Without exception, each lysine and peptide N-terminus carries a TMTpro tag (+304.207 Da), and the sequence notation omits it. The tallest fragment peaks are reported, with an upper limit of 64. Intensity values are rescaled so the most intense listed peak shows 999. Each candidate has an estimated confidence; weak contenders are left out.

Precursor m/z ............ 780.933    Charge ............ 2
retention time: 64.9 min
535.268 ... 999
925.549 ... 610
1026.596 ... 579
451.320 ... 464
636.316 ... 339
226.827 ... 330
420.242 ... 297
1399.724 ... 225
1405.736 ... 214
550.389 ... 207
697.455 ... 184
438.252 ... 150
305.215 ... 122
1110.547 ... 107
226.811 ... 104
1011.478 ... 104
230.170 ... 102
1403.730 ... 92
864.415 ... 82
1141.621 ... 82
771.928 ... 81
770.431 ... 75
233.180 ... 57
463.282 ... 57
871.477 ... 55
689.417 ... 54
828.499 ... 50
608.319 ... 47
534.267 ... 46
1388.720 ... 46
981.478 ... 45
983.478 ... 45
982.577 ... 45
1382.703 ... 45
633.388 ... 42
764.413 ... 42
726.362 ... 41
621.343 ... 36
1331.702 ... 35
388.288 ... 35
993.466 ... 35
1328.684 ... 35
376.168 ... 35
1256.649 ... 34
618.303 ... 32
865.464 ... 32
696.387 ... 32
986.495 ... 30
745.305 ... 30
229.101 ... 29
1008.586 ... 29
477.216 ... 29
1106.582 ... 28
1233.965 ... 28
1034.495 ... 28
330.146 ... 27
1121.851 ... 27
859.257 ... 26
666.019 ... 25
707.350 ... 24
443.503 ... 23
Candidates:
1) DN[+0.9840]TPMFVK	high, 99%
Cleavages seen: 7 of 7
What each peak is:
451.320 → y1
550.389 → y2
697.455 → y3
828.499 → y4
925.549 → y5
463.282 → y5++
1026.596 → y6
1141.621 → y7
420.242 → b1
535.268 → b2
636.316 → b3
864.415 → b5
1011.478 → b6
1110.547 → b7
1008.586 → y6-H2O
618.303 → b3-H2O
993.466 → b6-H2O
608.319 → a3
983.478 → a6
771.928 → parent-H2O++
229.101 → internal-PM
330.146 → internal-TPM
376.168 → internal-PMF
477.216 → internal-TPMF
305.215 → intact tag

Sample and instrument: Digested with trypsin. Source instrument: Orbitrap Fusion Lumos.